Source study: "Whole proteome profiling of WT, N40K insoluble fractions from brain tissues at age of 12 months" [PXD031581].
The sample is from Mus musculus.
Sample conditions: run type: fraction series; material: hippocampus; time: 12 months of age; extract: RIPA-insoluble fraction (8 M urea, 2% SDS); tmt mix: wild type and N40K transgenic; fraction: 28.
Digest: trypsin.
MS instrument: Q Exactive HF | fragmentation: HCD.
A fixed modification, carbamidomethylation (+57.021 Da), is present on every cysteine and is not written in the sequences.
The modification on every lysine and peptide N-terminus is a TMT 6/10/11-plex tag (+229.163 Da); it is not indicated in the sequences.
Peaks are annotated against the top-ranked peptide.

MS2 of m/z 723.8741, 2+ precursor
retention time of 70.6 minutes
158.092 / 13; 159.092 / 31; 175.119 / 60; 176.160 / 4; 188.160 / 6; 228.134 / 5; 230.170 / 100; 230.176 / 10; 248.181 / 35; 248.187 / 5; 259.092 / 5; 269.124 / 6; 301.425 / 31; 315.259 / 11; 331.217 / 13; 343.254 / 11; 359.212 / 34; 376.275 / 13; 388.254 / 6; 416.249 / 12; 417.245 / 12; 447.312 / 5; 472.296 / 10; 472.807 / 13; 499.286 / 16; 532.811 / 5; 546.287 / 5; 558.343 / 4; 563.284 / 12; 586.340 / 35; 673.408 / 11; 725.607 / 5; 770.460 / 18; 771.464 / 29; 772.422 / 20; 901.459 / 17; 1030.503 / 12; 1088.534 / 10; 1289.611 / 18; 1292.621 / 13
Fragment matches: 158.09 = y1-NH3+; 159.09 = immonium W; 175.12 = y1+; 228.13 = IN internal; 230.17 = intact tag; 259.09 = EE internal; 331.22 = a1+; 359.21 = b1+; 417.25 = y3+; 472.30 = b2+; 546.29 = y4+; 558.34 = a3+; 586.34 = b3+; 772.42 = b4+; 901.46 = b5+; 1030.50 = b6+; 1088.53 = y8+
Likeliest peptide: EINWEELER
Chance of being right: 99%
Formula: C61[13C]4H100N15[15N]O21 | Precursor error: -1.2 ppm | Cleavages seen: 7 of 8 | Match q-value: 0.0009 | Protein: Protein kinase C theta type (Prkcq, Q02111) | Location: 636-644 | Protein's organism: Mus musculus | Order not shown by the fragments: L7-E8